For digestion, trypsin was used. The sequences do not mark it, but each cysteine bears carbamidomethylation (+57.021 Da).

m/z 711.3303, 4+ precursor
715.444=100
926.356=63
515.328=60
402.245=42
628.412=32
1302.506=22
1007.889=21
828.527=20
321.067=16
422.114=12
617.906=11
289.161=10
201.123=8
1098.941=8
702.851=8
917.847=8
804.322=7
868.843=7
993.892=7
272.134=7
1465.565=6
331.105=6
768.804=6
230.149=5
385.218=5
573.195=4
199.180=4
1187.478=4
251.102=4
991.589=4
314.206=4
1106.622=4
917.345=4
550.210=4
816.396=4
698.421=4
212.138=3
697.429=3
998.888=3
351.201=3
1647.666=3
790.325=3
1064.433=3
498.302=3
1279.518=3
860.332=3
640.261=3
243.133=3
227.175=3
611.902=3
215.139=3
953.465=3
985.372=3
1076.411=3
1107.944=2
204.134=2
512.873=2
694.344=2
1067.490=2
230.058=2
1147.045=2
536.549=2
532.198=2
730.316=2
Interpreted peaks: y6 (715.444), b15 2+ (926.356), y4 (515.328), y3 (402.245), y5 (628.412), b16 2+ (1007.889), y7 (828.527), b2 (321.067), b3 (422.114), b15 3+ (617.906), y2 (289.161), int LS (201.123), b18-H2O 2+ (1098.941), b15-NH3 2+ (917.847), b13 2+ (804.322), b14 2+ (868.843), y2-NH3 (272.134), b12 2+ (768.804), int TK (230.149), y3-NH3 (385.218), int PCAED (573.195), int LI-CO (199.180), y8 (991.589), int LSL (314.206), y9 (1106.622), b15-H2O 2+ (917.345), b4 (550.210), y6-NH3 (698.421), int TK-H2O (212.138), y6-H2O (697.429), b16-H2O 2+ (998.888), b17 2+ (1064.433), y4-NH3 (498.302), b10 (1279.518), b14-NH3 2+ (860.332), b10 2+ (640.261), int LI (227.175), b18 2+ (1107.944), b12 3+ (512.873), y19 2+ (1147.045), b13 3+ (536.549), b4-H2O (532.198), int PESERM (730.316)
Peptide: CCTKPESERMPCAEDYLSLILNR
Estimated confidence: 99%
Modifications: only the fixed ones
Matched intensity: 84%
Bonds covered: 14 of 22
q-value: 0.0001